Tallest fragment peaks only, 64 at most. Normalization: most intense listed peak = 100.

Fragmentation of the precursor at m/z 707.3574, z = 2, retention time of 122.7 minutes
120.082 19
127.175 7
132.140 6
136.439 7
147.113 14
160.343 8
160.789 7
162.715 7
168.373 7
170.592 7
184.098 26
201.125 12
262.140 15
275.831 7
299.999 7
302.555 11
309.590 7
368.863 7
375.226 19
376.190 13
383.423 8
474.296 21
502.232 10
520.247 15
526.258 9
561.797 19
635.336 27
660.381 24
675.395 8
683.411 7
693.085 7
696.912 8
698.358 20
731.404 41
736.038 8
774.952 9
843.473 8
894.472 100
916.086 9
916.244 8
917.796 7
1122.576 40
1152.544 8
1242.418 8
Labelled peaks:
147.113	y1 +K
262.140	y2 +D
375.226	y3 +L
474.296	y4 +V
660.381	y5 +W
731.404	y6 +A
894.472	y7 +Y
1122.576	y8 +K[+100.0160]
561.797	y8++
635.336	y9++ +F
520.247	b4
502.232	b4-H2O
698.358	parent-H2O++
376.190	internal FK[+100.0160]
120.082	immonium F
Leading candidate: GSFK[+100.0160]YAWVLDK (prob. 0.99)
Modifications: succinylation on K4 | Theoretical neutral mass: 1412.6976 Da | Precursor mass error: +1.9 ppm | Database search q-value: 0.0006 | Order not fixed by the main ion series: G1-S2

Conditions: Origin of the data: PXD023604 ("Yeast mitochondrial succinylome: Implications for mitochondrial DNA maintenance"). Sample from Saccharomyces cerevisiae. The sample: material: mitochondria (mitoplasts); genotype: wild type; extract: anti-succinyllysine enrichment. Protein cleavage by trypsin. Measured on LTQ Orbitrap Elite (HCD).